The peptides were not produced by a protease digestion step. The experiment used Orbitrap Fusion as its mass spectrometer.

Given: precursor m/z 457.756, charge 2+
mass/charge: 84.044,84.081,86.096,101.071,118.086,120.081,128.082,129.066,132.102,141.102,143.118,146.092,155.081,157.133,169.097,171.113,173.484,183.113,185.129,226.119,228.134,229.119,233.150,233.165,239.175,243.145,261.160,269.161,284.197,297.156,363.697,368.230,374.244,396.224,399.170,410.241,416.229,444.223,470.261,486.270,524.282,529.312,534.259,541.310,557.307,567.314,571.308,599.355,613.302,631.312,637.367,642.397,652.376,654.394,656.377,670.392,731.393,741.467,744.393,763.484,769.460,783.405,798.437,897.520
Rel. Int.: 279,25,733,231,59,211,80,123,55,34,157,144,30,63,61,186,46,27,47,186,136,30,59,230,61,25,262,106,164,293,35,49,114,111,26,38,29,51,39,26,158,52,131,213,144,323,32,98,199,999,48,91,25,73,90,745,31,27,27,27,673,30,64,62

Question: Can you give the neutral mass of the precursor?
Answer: (m/z − 1.00728) × 2 = 913.497 Da.

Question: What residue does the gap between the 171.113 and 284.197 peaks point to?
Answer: The residue mass of leucine or isoleucine (L/I) is 113.084, which matches the gap of 113.084.

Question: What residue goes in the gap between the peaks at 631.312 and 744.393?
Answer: That is a gap of 113.081, so it matches leucine or isoleucine (L/I) (residue mass 113.084).

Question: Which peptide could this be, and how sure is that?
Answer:
- GLLPPGM[Oxidation]TI | 99%

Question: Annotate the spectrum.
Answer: y6 at 631.312 | immonium L/I at 86.096 | y6-CH4SO at 567.314 | y6-H2O at 613.302 | b2 at 171.113 | b3 at 284.197 | a2 at 143.118 | y5 at 534.259 | y2 at 233.150 | y1 at 132.102 | y5-CH4SO at 470.261 | b8 at 783.405 | y7 at 744.393 | int(PPGM[Oxidation]) at 399.170

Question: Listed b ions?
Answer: b2, b3 and b8.

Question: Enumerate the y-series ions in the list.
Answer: y1, y2, y5, y6 and y7.

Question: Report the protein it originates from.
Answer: WD40 repeat-containing protein SMU1 (SMU1, Q2TAY7), residues 176 to 184.

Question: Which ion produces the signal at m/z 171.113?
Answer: You are looking at b2 at m/z 171.113, which corresponds to the first 2 residues (GL), charge 1+.